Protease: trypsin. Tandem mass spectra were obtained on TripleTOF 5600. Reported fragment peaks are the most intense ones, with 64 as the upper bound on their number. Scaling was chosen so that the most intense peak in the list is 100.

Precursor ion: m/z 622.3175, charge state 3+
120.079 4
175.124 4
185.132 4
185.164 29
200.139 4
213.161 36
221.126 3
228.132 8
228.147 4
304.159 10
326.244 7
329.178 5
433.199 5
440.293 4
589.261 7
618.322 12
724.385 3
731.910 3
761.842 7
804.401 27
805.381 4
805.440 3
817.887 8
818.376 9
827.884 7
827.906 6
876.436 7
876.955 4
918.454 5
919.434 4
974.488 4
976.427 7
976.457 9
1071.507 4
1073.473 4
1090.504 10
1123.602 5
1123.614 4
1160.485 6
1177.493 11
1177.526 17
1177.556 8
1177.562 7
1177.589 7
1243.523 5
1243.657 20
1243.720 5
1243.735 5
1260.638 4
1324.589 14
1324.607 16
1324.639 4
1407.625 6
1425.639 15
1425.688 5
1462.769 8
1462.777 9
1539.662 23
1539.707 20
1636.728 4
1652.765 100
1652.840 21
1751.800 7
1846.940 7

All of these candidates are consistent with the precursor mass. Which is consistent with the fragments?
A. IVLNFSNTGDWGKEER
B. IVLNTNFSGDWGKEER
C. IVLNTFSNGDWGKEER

The answer is C, IVLNTFSNGDWGKEER. b and y ions with a match: 14 for A, 15 for B and 18 for C.

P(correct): 99%
Fragment annotation: 304.159: y2; 433.199: y3; 618.322: y5; 804.401: y6; 919.434: y7; 976.457: y8; 1090.504: y9; 1177.526: y10; 589.261: y10++; 1324.589: y11; 1425.639: y12; 1539.662: y13; 1652.765: y14; 1751.800: y15; 876.436: y15++; 213.161: b2; 326.244: b3; 440.293: b4; 1073.473: y9-NH3; 1160.485: y10-NH3; 1407.625: y12-H2O; 761.842: y13-NH3++; 817.887: y14-H2O++; 818.376: y14-NH3++; 185.164: a2; 120.079: imm(F)